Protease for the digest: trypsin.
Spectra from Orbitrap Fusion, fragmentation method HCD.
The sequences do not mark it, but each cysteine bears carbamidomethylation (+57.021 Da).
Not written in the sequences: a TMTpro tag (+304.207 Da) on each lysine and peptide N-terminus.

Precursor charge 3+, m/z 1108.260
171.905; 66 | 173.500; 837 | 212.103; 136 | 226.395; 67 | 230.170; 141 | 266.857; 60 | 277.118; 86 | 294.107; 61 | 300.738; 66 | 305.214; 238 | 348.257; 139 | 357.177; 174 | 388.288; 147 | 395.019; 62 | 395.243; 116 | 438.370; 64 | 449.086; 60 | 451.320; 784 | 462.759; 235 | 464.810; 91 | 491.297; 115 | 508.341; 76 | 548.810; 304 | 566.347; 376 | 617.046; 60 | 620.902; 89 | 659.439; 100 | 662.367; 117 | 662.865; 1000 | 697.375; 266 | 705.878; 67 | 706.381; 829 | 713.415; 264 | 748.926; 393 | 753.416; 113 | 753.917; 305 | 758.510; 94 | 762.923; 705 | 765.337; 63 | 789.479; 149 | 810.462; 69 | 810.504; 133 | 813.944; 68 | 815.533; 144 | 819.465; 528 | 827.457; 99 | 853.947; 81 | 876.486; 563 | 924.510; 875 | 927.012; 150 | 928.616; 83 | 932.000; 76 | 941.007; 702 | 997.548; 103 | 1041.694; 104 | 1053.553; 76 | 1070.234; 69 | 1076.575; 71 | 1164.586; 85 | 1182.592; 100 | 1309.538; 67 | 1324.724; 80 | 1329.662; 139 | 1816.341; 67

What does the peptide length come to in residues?
A total of 20 residues.

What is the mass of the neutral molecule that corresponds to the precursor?
Neutral mass: 3321.758 Da; formula: (m/z − 1.00728) × 3.

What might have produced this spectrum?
{"KEDDLDSLINEIFEEPNFDK": "99%"}

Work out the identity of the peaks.
| m/z | ion |
|---|---|
| 212.103 | internal PN |
| 277.118 | internal FE |
| 305.214 | intact tag |
| 357.177 | internal INE |
| 451.320 | y1 |
| 462.759 | y5++ |
| 491.297 | b3++ |
| 548.810 | b4++ |
| 566.347 | y2 |
| 662.865 | b6++ |
| 697.375 | b7-H2O++ |
| 706.381 | b7++ |
| 713.415 | y3 |
| 753.917 | b8-H2O++ |
| 762.923 | b8++ |
| 810.462 | b9-H2O++ |
| 819.465 | b9++ |
| 827.457 | y4 |
| 876.486 | b10++ |
| 924.510 | y5 |
| 932.000 | b11-H2O++ |
| 941.007 | b11++ |
| 997.548 | b12++ |
| 1053.553 | y6 |
| 1164.586 | y7-H2O |
| 1182.592 | y7 |
| 1324.724 | b6 |
| 1329.662 | y8 |

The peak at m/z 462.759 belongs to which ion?
m/z: 462.759 | Ion: y5++ | Description: the last 5 residues (PNFDK), charge 2+

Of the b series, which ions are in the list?
b3, b4, b6, b7, b8, b9, b10, b11 and b12.

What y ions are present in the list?
y1, y2, y3, y4, y5, y6, y7 and y8.